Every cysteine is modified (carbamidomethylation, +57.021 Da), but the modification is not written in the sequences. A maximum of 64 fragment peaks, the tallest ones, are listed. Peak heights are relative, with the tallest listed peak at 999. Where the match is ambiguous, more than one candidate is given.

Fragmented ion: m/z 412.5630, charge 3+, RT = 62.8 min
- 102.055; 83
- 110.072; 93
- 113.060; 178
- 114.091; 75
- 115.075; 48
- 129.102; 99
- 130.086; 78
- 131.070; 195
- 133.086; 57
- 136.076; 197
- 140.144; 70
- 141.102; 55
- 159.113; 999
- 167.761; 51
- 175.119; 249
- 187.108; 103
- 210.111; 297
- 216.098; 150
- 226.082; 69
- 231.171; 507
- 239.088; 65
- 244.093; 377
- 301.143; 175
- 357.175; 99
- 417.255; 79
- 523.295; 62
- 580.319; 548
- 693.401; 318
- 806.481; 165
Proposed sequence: SVNELIYK(gg)R - confident, 99%
Modifications: a diglycine remnant of ubiquitin on K8
Error: +0.1 ppm
Explained intensity: 62%
Bonds covered: 6 of 8
Organism: Homo sapiens
Order taken from the database: S1-V2, N3-E4
Explained peaks:
immonium E: 102.055
immonium Y: 136.076
a2+: 159.113
y1+: 175.119
b2+: 187.108
internal NE-CO: 216.098
internal NE-H2O: 226.082
internal NE: 244.093
internal NEL: 357.175
y2+: 417.255
y3+: 580.319
y4+: 693.401
y5+: 806.481

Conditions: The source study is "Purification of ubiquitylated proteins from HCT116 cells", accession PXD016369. The analysed material came from Homo sapiens. The sample: strain: HCT116; material: cells; health: colon carcinoma; treatment: untreated; dose: 0 M; time: 0 min; extract: di-Gly peptide enrichment of TUBE-captured ubiquitylated proteins. Proteins were digested with trypsin. Acquisition was done on Q Exactive.